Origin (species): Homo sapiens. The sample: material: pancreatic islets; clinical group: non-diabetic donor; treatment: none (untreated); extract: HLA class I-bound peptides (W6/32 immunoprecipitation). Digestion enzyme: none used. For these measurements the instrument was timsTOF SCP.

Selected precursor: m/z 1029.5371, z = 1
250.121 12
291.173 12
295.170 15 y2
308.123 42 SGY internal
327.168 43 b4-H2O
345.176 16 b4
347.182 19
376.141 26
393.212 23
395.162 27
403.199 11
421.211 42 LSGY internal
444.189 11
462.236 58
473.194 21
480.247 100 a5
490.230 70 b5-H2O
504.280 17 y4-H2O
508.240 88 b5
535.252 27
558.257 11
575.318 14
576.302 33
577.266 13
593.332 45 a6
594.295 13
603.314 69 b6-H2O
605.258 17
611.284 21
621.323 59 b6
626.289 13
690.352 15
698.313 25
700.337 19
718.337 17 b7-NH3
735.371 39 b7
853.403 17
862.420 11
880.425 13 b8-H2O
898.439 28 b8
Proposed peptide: SLSGYINYL [very strong, 99%]
PTMs: none; Molecular formula: C48H72N10O15; Calculated mass: 1028.5179 Da; Intensity explained: 60%; Backbone bonds with an ion: 5 of 8; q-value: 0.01; Protein's organism: Homo sapiens